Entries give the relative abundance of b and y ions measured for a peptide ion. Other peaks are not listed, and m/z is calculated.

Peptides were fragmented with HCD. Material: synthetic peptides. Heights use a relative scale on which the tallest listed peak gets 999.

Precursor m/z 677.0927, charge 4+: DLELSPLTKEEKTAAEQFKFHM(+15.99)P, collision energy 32
-----
116.071(363) "y1"
229.118(999) "b2"
263.106(196) "y2"
358.161(594) "b3"
400.165(114) "y3"
471.245(95) "b4"
475.731(33) "y7 2+"
547.233(50) "y4"
558.277(58) "b5"
575.771(26) "y9 2+"
646.652(48) "y16 3+"
661.814(64) "y11 2+"
675.328(76) "y5"
677.681(59) "b18 3+"
684.347(92) "y17 3+"
716.698(483) "y18 3+"
745.709(402) "y19 3+"
778.414(41) "b14 2+"
783.403(209) "y20 3+"
790.382(43) "y13 2+"
815.088(57) "b21 3+"
822.397(66) "y6"
826.418(255) "y21 3+"
854.904(55) "y14 2+"
918.951(43) "y15 2+"
950.455(36) "y7"
969.475(87) "y16 2+"
1026.017(38) "y17 2+"
1074.543(91) "y18 2+"
-----

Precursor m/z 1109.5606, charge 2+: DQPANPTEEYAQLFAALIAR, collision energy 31
-----
175.119(393) "y1"
244.093(708) "b2"
246.156(190) "y2"
341.146(181) "b3"
359.240(206) "y3"
412.183(133) "b4"
472.324(128) "y4"
526.226(132) "b5"
543.361(188) "y5"
614.398(235) "y6"
761.467(388) "y7"
798.425(63) "y14 2+"
846.951(75) "y15 2+"
874.551(206) "y8"
988.018(109) "y18 2+"
1002.609(275) "y9"
1073.647(438) "y10"
1236.710(415) "y11"
1365.753(386) "y12"
1494.795(214) "y13"
1595.843(103) "y14"
1692.896(999) "y15"
1806.938(141) "y16"
-----

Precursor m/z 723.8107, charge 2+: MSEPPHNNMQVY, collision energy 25
-----
182.081(326) "y1"
219.080(137) "b2"
281.150(570) "y2"
348.122(210) "b3"
409.208(62) "y3"
445.175(30) "b4"
454.190(34) "b8 2+"
519.710(141) "b9 2+"
542.228(21) "b5"
550.253(138) "y9 2+"
583.740(999) "b10 2+"
614.774(27) "y10 2+"
633.274(514) "b11 2+"
658.290(22) "y11 2+"
679.287(38) "b6"
793.330(46) "b7"
905.393(55) "y7"
907.373(112) "b8"
1002.446(81) "y8"
1038.413(404) "b9"
1099.499(631) "y9"
1166.472(981) "b10"
1228.542(43) "y10"
1265.540(180) "b11"
1315.574(63) "y11"
-----

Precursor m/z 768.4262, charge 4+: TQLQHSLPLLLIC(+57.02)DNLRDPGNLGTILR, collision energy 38
-----
175.119(221) "y1"
230.114(140) "b2"
288.203(43) "y2"
304.661(8) "b5 2+"
343.198(41) "b3"
348.177(44) "b6 2+"
401.287(32) "y3"
404.719(62) "b7 2+"
453.246(307) "b8 2+"
470.782(19) "y9 2+"
471.256(35) "b4"
502.335(53) "y4"
509.788(235) "b9 2+"
559.356(301) "y5"
566.330(94) "b10 2+"
606.346(55) "y11 2+"
608.315(96) "b5"
622.872(19) "b11 2+"
662.888(72) "y12 2+"
672.440(85) "y6"
695.347(167) "b6"
719.910(383) "y13 2+"
777.423(232) "y14 2+"
786.483(36) "y7"
808.431(459) "b7"
857.439(999) "y15 2+"
905.484(97) "b8"
913.981(666) "y16 2+"
940.557(634) "y9"
970.523(405) "y17 2+"
1018.568(340) "b9"
1027.065(182) "y18 2+"
1055.584(41) "y10"
1083.607(38) "y19 2+"
1114.596(35) "b19 2+"
1131.652(182) "b10"
1132.133(55) "y20 2+"
1244.736(63) "b11"
1357.820(10) "b12"
-----

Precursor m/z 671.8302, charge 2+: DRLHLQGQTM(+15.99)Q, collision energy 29
-----
147.076(449) "y1"
272.135(193) "b2"
294.112(681) "y2"
382.214(67) "b6 2+"
385.219(193) "b3"
395.159(624) "y3"
410.725(54) "b7 2+"
474.754(311) "b8 2+"
522.278(721) "b4"
523.218(21) "y4"
525.278(530) "b9 2+"
580.240(271) "y5"
598.796(682) "b10 2+"
614.317(79) "y10 2+"
635.362(847) "b5"
708.298(216) "y6"
763.421(999) "b6"
820.442(185) "b7"
821.382(142) "y7"
948.501(550) "b8"
958.441(79) "y8"
1049.549(241) "b9"
1071.525(44) "y9"
1196.584(117) "b10"
-----

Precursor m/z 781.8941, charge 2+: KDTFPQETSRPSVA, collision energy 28
-----
244.129(260) "b2"
345.177(72) "b3"
373.208(61) "y4"
474.227(105) "b8 2+"
492.245(269) "b4"
529.309(20) "y5"
536.275(157) "y10 2+"
589.298(10) "b5"
595.794(21) "b10 2+"
609.809(55) "y11 2+"
616.341(47) "y6"
644.320(6) "b11 2+"
687.836(30) "b12 2+"
717.389(131) "y7"
717.847(7) "y13 2+"
737.370(116) "b13 2+"
846.432(118) "y8"
947.447(14) "b8"
974.490(66) "y9"
1071.543(999) "y10"
1190.580(32) "b10"
1218.611(77) "y11"
1319.659(85) "y12"
1434.686(49) "y13"
-----